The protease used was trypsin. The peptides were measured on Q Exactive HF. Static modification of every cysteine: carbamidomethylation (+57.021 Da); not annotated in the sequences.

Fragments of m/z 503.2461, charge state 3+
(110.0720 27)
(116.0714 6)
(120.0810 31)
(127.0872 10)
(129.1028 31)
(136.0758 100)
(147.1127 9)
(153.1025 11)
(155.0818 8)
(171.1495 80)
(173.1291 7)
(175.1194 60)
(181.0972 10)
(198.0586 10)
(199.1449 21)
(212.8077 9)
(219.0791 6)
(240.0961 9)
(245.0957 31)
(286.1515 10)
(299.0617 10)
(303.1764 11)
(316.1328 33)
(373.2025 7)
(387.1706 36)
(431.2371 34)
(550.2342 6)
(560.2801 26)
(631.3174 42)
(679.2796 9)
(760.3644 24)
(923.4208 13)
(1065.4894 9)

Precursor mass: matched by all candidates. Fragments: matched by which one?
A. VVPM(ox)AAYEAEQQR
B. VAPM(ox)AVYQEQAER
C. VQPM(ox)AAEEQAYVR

A; VVPM(ox)AAYEAEQQR. Ion types: b and y; matched: 9 for A, 3 for B and 1 for C.

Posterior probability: 0.99
Assigned peaks: Y immonium = 136.0758 | a2+ = 171.1495 | y1+ = 175.1194 | y5+ = 631.3174 | internal PM(ox)AA = 387.1706 | y3+ = 431.2371 | internal PM(ox)A = 316.1328 | internal PM(ox) = 245.0957 | y4+ = 560.2801 | y6+ = 760.3644 | b2+ = 199.1449 | y7+ = 923.4208 | y2+ = 303.1764 | y2-NH3+ = 286.1515 | y9+ = 1065.4894 | internal PM(ox)AAYE = 679.2796 | internal PM(ox)AAY = 550.2342 | internal M(ox)A = 219.0791